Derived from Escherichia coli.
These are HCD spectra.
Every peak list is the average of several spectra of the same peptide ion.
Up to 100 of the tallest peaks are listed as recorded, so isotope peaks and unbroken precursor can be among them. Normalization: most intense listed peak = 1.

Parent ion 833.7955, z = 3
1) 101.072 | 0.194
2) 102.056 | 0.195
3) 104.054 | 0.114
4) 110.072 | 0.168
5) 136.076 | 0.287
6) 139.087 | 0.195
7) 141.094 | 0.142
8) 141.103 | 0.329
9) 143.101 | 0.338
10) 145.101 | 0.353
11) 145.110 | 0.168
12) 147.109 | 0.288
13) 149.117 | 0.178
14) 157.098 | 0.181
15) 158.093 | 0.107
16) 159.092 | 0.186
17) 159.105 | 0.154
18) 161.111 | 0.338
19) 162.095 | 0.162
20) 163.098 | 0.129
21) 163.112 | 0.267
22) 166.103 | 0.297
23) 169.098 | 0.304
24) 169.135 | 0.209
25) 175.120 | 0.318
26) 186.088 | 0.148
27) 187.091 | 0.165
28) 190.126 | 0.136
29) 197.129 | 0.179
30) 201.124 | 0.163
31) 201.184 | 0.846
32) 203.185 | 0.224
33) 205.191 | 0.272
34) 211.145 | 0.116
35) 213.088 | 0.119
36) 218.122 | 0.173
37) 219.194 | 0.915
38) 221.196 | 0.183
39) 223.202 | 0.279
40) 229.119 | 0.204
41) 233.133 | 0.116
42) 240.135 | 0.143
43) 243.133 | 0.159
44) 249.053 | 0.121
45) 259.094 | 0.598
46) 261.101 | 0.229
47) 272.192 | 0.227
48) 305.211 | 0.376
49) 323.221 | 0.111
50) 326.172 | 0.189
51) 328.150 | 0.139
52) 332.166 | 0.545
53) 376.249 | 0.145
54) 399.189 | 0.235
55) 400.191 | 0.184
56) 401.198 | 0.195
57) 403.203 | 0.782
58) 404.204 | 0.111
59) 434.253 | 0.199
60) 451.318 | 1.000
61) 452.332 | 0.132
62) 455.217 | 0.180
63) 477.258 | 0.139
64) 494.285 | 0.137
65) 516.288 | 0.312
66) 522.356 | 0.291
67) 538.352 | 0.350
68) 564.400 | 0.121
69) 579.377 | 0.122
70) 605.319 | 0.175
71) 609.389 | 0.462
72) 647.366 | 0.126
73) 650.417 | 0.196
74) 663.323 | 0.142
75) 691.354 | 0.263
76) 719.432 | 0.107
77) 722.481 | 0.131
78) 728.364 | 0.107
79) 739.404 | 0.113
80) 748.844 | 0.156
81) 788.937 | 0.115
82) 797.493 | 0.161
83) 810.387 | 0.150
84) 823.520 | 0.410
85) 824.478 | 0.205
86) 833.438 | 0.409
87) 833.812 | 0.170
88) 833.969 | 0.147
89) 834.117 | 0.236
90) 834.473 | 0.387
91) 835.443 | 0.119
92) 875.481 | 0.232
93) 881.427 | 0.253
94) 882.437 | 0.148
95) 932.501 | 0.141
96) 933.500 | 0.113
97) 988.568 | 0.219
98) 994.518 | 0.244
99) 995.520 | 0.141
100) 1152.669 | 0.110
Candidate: (itraq8)-ANDIDVPAALIDSEIDVLRR, highly likely
Modified residues: an iTRAQ 8-plex tag on the N-terminus
Calculated mass: 2498.3647 Da
Bond coverage: 6 of 19
Protein match: Trigger factor (tig, P0A850)
Position in protein: 297-316
Taxon: Escherichia coli
Order not fixed by the main ion series: N2-D3, I4-V6, P7-D12, S13-D16, V17-R19
Interpreted peaks:
305.211	intact tag
175.120	y1
272.192	y4²⁺
102.056	imm(E)
605.319	b3
376.249	b1
932.501	b6
494.285	y8²⁺
933.500	b6 13C
158.093	y1-NH3